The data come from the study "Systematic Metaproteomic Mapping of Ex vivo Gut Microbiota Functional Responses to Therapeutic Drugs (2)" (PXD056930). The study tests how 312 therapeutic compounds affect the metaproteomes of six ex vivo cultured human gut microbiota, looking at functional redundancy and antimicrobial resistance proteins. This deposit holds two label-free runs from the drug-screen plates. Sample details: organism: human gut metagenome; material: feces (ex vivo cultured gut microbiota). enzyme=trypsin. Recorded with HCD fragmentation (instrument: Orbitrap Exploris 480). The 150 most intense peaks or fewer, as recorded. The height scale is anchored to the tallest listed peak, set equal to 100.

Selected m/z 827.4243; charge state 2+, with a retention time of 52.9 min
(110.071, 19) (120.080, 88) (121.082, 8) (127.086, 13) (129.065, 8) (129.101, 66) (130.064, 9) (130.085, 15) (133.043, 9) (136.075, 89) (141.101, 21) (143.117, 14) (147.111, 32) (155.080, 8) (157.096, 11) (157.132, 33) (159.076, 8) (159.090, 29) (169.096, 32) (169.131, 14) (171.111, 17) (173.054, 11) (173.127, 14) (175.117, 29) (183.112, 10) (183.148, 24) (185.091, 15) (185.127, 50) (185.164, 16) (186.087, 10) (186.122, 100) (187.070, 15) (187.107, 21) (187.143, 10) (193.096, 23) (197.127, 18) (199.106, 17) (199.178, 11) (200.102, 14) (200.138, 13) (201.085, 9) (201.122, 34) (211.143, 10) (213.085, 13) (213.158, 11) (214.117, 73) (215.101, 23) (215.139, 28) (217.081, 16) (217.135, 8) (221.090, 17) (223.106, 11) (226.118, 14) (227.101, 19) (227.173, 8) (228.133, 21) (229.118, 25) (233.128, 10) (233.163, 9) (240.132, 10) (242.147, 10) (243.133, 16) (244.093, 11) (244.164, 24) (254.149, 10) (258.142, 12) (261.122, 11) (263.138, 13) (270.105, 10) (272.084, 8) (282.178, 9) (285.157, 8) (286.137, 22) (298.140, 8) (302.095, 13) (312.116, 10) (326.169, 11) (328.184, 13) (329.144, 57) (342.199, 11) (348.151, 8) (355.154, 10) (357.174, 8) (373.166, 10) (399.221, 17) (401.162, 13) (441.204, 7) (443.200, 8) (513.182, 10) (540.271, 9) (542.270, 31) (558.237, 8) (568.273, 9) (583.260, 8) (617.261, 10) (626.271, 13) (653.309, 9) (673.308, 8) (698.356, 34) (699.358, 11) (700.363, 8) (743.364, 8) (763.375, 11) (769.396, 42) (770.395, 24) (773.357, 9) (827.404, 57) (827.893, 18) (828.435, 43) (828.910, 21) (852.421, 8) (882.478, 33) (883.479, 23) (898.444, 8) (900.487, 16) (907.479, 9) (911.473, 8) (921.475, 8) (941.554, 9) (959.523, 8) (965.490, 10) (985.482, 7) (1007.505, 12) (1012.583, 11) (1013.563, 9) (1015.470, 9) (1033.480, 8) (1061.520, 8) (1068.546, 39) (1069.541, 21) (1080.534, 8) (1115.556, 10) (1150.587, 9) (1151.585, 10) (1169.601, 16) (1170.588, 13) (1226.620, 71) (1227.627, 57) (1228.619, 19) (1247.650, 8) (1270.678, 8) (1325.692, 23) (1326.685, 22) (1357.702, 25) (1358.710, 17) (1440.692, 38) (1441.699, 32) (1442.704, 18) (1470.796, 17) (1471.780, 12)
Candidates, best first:
#1 NVDVGTWIAGVGYRF [99%]
Mods: none
Chemical formula: C77H112N20O21
Matched intensity: 32%
Precursor neutral mass: 1652.834 Da
Order not fixed by the main ion series: N1-V2, G5-W7, G10-V11, G12-F15
Annotation:
  120.080 immonium F
  121.082 immonium F+i
  136.075 immonium Y
  159.090 immonium W
  186.122 a2
  214.117 b2
  228.133 internal AGV
  240.132 internal VGT-H2O
  242.147 internal IAG
  258.142 internal VGT
  312.116 b3-NH3
  329.144 b3
  542.270 y4
  568.273 b6-H2O
  698.356 y6
  699.358 y6+i
  700.363 y6+2i
  769.396 y7
  770.395 y7+i
  882.478 y8
  883.479 y8+i
  1151.585 b12-H2O
  1226.620 y11
  1227.627 y11+i
  1325.692 y12
  1326.685 y12+i